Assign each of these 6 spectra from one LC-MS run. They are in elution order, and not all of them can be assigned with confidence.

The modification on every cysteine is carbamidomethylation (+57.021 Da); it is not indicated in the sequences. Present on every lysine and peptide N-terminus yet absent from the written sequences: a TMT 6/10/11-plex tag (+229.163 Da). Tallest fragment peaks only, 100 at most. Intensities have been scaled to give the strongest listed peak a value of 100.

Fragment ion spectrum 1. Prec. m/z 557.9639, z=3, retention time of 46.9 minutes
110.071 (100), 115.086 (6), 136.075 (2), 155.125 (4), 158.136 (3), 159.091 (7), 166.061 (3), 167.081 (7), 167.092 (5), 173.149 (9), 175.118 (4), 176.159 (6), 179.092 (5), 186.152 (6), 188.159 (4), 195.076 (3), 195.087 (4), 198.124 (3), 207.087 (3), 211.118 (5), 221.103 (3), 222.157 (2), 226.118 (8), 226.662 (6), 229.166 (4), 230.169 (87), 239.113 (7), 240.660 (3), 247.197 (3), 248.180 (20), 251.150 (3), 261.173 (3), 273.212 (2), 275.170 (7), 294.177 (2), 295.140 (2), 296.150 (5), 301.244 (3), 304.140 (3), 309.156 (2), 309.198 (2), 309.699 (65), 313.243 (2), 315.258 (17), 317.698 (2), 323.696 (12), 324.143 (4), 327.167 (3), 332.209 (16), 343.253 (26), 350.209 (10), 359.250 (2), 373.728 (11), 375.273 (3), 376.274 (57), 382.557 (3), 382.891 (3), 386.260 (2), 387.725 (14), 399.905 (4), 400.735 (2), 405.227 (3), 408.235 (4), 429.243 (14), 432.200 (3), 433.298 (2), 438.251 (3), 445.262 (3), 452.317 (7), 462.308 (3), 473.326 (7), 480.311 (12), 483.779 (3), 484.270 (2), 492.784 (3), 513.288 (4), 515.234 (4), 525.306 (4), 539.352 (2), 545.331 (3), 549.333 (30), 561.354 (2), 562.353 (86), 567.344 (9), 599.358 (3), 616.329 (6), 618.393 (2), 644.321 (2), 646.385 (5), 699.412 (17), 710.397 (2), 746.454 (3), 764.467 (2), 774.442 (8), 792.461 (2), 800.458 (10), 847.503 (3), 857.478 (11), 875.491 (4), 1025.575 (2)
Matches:
#1 LHS[+79.9663]PQTHWK (0.99)
Peaks accounted for: 110.071 [imm(H)]; 159.091 [imm(W)]; 198.124 [int. PQ-CO]; 211.118 [int. TH-CO]; 221.103 [int. TH-H2O]; 226.118 [int. PQ]; 230.169 [cleaved tag]; 239.113 [int. TH]; 240.660 [b2^2+]; 275.170 [b3-H3PO4^2+]; 296.150 [int. HW-CO]; 309.156 [int. PQT-H2O]; 315.258 [a1]; 323.696 [b4-H3PO4^2+]; 324.143 [int. HW]; 327.167 [int. PQT]; 343.253 [b1]; 350.209 [y3^2+]; 359.250 [y1-NH3]; 376.274 [y1]; 387.725 [b5-H3PO4^2+]; 400.735 [y4^2+]; 438.251 [b6-H3PO4^2+]; 452.317 [a2]; 480.311 [b2]; 513.288 [y6^2+]; 525.306 [parent-H3PO4^3+]; 545.331 [y2-NH3]; 549.333 [b3-H3PO4]; 562.353 [y2]; 616.329 [y8-H3PO4^2+]; 646.385 [b4-H3PO4]; 699.412 [y3]; 774.442 [b5-H3PO4]; 800.458 [y4]; 875.491 [b6-H3PO4]; 1025.575 [y6]

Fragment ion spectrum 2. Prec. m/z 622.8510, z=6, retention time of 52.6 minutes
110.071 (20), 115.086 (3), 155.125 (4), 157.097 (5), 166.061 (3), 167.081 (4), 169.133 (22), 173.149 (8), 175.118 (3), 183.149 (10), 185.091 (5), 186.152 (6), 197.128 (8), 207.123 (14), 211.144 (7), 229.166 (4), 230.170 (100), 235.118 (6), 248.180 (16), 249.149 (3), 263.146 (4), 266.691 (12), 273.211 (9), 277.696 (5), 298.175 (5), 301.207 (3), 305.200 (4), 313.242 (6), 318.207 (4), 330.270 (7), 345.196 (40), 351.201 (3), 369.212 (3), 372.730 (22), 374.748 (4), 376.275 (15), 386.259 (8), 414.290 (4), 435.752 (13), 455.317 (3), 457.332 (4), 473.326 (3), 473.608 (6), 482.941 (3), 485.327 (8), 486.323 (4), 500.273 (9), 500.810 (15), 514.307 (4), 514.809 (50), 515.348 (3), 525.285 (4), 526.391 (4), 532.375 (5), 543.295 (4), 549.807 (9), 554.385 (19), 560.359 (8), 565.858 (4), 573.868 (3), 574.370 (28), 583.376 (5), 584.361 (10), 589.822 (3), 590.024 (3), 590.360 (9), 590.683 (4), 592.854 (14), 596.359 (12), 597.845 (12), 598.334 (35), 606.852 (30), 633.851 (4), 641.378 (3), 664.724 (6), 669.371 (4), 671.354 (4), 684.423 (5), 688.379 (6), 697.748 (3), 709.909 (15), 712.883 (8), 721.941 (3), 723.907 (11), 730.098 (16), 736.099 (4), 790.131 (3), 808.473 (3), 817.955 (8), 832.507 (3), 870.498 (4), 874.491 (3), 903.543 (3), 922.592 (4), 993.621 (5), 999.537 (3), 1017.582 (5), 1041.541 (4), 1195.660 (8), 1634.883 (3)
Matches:
#1 DPTQKPSPHPVKPLSAAPVEGS[+79.9663]PDRK (0.99)
Peaks accounted for: 110.071 [imm(H)]; 230.170 [cleaved tag]; 266.691 [y2^2+]; 298.175 [int. PLS]; 345.196 [b1]; 369.212 [int. PLSA]; 372.730 [y4^2+]; 376.275 [y1]; 435.752 [y6-H3PO4^2+]; 482.941 [b9^3+]; 500.273 [y7-H3PO4^2+]; 514.809 [b5^2+]; 515.348 [y2-NH3]; 525.285 [b3-H2O]; 532.375 [y2]; 543.295 [b3]; 549.807 [y8-H3PO4^2+]; 554.385 [int. PVK]; 583.376 [int. QKP]; 597.845 [b7-H2O^2+]; 598.334 [b7-NH3^2+]; 606.852 [b7^2+]; 633.851 [y10-H3PO4^2+]; 669.371 [y11-H3PO4^2+]; 671.354 [b4]; 684.423 [int. PTQK]; 712.883 [y12-H3PO4^2+]; 723.907 [b9^2+]; 790.131 [b16^3+]; 817.955 [y14-H3PO4^2+]; 870.498 [y6-H3PO4]; 999.537 [y7-H3PO4]; 1195.660 [b7-NH3]

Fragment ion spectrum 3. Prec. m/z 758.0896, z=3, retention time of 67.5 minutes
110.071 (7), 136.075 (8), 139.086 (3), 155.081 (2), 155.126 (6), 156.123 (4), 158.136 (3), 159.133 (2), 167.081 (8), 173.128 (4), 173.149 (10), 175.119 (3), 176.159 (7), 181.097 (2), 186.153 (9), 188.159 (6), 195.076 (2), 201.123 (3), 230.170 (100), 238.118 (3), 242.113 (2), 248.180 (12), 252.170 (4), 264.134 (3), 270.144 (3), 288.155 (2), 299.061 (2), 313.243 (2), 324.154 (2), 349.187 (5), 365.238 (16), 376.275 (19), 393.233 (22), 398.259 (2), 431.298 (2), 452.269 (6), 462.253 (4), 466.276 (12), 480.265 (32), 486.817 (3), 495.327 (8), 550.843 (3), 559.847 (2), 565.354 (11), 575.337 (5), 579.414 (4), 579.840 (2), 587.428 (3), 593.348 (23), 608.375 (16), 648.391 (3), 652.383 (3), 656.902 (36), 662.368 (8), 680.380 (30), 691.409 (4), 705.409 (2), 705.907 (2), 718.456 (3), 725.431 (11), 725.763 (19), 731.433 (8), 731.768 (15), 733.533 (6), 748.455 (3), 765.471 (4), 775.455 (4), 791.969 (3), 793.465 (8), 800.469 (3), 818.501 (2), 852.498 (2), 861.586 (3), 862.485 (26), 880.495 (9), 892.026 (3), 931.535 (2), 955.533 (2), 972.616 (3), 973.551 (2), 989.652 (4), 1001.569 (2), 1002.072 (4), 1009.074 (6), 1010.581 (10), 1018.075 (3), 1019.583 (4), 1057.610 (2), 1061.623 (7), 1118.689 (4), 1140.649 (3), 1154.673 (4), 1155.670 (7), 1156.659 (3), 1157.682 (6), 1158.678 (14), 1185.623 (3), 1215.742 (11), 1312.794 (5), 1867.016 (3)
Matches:
#1 YSISLS[+79.9663]PPEQQKK (0.99)
Peaks accounted for: 136.075 [imm(Y)]; 173.128 [int. SI-CO]; 201.123 [int. SI]; 230.170 [cleaved tag]; 270.144 [int. SIS-H2O]; 288.155 [int. SIS]; 324.154 [int. PPE]; 365.238 [a1]; 376.275 [y1]; 393.233 [b1]; 431.298 [y3^2+]; 452.269 [a2]; 462.253 [b2-H2O]; 480.265 [b2]; 486.817 [y4-NH3^2+]; 495.327 [y4^2+]; 550.843 [y5-H2O^2+]; 559.847 [y5^2+]; 565.354 [a3]; 575.337 [b3-H2O]; 593.348 [b3]; 608.375 [y6^2+]; 648.391 [y7-NH3^2+]; 652.383 [a4]; 656.902 [y7^2+]; 662.368 [b4-H2O]; 680.380 [b4]; 691.409 [y8-H3PO4^2+]; 725.431 [parent-H3PO4^3+]; 725.763 [parent-H3PO4^3+ isotope]; 733.533 [y2]; 765.471 [a5]; 775.455 [b5-H2O]; 793.465 [b5]; 861.586 [y3]; 862.485 [b6-H3PO4]; 972.616 [y4-NH3]; 989.652 [y4]; 1118.689 [y5]; 1185.623 [b9-H3PO4]; 1215.742 [y6]; 1312.794 [y7]

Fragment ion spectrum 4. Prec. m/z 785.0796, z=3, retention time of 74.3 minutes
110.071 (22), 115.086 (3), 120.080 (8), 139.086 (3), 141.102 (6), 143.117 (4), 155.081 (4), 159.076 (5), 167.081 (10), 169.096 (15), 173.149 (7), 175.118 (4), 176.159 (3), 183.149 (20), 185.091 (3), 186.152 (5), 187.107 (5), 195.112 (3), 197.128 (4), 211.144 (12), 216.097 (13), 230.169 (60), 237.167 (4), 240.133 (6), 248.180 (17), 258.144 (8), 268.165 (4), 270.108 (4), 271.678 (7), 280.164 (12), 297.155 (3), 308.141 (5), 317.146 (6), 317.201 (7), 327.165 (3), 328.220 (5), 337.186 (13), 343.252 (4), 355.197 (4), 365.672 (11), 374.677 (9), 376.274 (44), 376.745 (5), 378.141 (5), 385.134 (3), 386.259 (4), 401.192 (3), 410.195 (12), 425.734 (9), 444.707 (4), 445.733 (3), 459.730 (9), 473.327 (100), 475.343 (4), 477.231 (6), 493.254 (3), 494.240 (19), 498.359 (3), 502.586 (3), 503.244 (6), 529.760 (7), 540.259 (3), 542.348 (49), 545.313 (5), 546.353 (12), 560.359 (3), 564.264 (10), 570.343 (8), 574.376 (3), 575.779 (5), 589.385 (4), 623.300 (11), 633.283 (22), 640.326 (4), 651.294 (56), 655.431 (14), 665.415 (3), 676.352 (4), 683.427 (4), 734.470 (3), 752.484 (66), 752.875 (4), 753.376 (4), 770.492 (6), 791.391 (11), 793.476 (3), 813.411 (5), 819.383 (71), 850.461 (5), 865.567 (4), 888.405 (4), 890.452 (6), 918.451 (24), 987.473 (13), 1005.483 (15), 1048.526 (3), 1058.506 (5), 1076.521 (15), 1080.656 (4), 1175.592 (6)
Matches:
#1 SCSSPAVSAVSQLPLS[+79.9663]PK (0.99)
Peaks accounted for: 141.102 [int. PA-CO]; 159.076 [int. SA]; 167.081 [int. SP-H2O]; 169.096 [int. PA]; 183.149 [int. LP-CO]; 185.091 [int. SP]; 187.107 [int. VS]; 211.144 [int. LP]; 216.097 [int. SQ]; 230.169 [cleaved tag]; 237.167 [y2^2+]; 240.133 [int. AVS-H2O]; 258.144 [int. AVS]; 268.165 [int. PAV]; 271.678 [y3-H3PO4^2+]; 317.201 [b1]; 328.220 [y4-H3PO4^2+]; 355.197 [int. SPAV]; 376.274 [y1]; 376.745 [y5-H3PO4^2+]; 378.141 [int. PLS[+79.9663]]; 425.734 [y5^2+]; 473.327 [y2]; 477.231 [b2]; 542.348 [y3-H3PO4]; 564.264 [b3]; 623.300 [y3-NH3]; 633.283 [b4-H2O]; 640.326 [y3]; 651.294 [b4]; 655.431 [y4-H3PO4]; 752.484 [y5-H3PO4]; 791.391 [a6]; 819.383 [b6]; 850.461 [y5]; 865.567 [y6-H3PO4]; 890.452 [a7]; 918.451 [b7]; 987.473 [b8-H2O]; 1005.483 [b8]; 1048.526 [a9]; 1058.506 [b9-H2O]; 1076.521 [b9]; 1080.656 [y8-H3PO4]; 1175.592 [b10]

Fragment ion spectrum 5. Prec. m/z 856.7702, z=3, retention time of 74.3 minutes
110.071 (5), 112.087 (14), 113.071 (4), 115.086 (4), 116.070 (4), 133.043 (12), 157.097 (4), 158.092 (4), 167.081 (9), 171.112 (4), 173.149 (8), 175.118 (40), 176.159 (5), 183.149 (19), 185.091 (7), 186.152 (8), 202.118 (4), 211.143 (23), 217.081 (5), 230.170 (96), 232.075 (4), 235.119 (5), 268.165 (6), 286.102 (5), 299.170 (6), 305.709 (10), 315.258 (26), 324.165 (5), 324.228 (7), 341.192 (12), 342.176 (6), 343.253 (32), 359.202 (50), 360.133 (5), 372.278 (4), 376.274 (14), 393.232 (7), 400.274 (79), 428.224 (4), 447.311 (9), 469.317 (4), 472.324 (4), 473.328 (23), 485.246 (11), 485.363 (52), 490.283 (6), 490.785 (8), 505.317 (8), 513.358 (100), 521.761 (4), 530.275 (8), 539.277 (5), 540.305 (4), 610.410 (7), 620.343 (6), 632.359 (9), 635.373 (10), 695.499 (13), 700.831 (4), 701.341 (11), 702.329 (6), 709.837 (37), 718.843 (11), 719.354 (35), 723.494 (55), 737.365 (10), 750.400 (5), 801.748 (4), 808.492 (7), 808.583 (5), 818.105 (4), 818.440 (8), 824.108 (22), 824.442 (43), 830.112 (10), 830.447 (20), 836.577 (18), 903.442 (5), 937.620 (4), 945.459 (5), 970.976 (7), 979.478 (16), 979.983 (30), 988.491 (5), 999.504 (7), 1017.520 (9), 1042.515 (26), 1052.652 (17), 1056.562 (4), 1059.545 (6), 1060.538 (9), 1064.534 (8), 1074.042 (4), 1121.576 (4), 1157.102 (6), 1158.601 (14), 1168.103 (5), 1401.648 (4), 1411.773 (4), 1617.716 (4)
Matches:
#1 LGLPLLTDCAQPSRPHGS[+79.9663]PSR (0.99)
Peaks accounted for: 110.071 [imm(H)]; 112.087 [imm(R-NH3)]; 133.043 [imm(C(cam))]; 157.097 [int. PS-CO]; 158.092 [y1-NH3]; 167.081 [int. PS-H2O]; 171.112 [int. GL]; 175.118 [y1]; 183.149 [int. LP-CO]; 185.091 [int. PS]; 211.143 [int. LP]; 217.081 [int. TD]; 230.170 [cleaved tag]; 232.075 [int. CA]; 235.119 [int. PH]; 268.165 [int. GLP]; 315.258 [a1]; 324.228 [int. LPL]; 341.192 [y3-H2O]; 342.176 [y3-NH3]; 343.253 [b1]; 359.202 [y3]; 360.133 [int. CAQ]; 372.278 [a2]; 400.274 [b2]; 428.224 [y4-H3PO4]; 485.246 [y5-H3PO4]; 485.363 [a3]; 513.358 [b3]; 530.275 [y10-H3PO4^2+]; 610.410 [b4]; 695.499 [a5]; 709.837 [y13-H3PO4^2+]; 719.354 [y7-H3PO4]; 723.494 [b5]; 808.583 [a6]; 824.108 [parent-H3PO4^3+]; 824.442 [parent-H3PO4^3+ isotope]; 836.577 [b6]; 937.620 [b7]; 979.478 [y18-H3PO4^2+]; 979.983 [y18-H3PO4^2+ isotope]; 1052.652 [b8]; 1056.562 [b18-H3PO4^2+]; 1059.545 [y10-H3PO4]; 1064.534 [y20-H3PO4^2+]; 1411.773 [b11]

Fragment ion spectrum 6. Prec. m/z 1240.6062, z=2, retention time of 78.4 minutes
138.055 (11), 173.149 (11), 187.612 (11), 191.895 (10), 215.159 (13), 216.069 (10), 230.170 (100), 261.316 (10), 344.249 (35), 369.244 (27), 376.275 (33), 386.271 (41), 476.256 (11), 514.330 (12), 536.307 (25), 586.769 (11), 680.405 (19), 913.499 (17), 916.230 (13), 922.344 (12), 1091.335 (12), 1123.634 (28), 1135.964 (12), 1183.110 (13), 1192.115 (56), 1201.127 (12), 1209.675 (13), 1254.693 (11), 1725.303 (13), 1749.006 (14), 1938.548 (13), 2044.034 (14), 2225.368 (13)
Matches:
#1 RQPS[+79.9663]MSETMPLYTLCK (0.50)
#2 RQPSMS[+79.9663]ETMPLYTLCK (0.25)
#3 RQPSMSET[+79.9663]MPLYTLCK (0.20)
The doubt is over which residue is modified.
Peaks accounted for (first sequence): 230.170 [cleaved tag]; 376.275 [y1]; 386.271 [b1]; 514.330 [b2]; 536.307 [y2]; 680.405 [b4-H3PO4]; 913.499 [y5]; 1123.634 [y7]; 1254.693 [y8]

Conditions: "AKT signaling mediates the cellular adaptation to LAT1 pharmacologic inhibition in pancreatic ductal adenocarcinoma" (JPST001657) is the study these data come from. The sample was obtained from Homo sapiens. The protease here was trypsin. The spectra were recorded on Q Exactive.